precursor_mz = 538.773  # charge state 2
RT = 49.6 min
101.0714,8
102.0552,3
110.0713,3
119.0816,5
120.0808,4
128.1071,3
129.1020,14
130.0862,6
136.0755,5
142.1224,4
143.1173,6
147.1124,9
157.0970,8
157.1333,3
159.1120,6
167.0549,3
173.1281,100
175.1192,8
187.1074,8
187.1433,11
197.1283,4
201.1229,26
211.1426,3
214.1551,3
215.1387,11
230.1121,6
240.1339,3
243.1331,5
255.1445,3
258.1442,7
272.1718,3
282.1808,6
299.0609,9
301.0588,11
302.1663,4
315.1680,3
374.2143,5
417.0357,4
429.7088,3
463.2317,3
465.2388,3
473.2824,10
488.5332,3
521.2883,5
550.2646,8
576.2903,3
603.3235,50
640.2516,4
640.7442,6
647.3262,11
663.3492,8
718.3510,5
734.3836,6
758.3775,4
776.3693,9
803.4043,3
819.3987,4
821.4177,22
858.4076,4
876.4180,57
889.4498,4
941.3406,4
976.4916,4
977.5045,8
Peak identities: 175.1192 -> y1, 272.1718 -> y2, 603.3235 -> y5, 302.1663 -> y5 2+, 819.3987 -> y7, 876.4180 -> y8, 201.1229 -> b2, 258.1442 -> b3, 255.1445 -> y2-NH3, 858.4076 -> y8-H2O, 429.7088 -> y8-H2O 2+, 240.1339 -> b3-H2O, 173.1281 -> a2, 120.0808 -> imm F
Sequence: TVGTDPFSPR (confidence 0.99)
Chemical formula: C47H73N13O16
Looks chimeric with: VGVSAISGAGMK, 2+, precursor 538.79. Ions: 147.1124 -> y1, 157.0970 -> b2, 463.2317 -> y5, 550.2646 -> y6, 663.3492 -> y7, 734.3836 -> y8, 821.4177 -> y9, 977.5045 -> y11

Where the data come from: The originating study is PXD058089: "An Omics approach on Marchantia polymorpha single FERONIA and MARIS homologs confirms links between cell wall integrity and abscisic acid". The sample originates from Marchantia polymorpha. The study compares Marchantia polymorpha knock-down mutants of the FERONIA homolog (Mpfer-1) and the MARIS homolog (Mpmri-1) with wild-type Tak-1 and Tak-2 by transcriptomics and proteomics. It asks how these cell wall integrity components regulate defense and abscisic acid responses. Sample conditions: run type: fraction series; material: thallus with rhizoids; pooled conditions: Tak-1, Tak-2, Mpfer-1, Mpmri-1; extract: strong cation exchange fractionation; fraction: SCX fraction 6. Proteins were digested with trypsin. Fragmentation by HCD; spectra measured on Q Exactive Plus.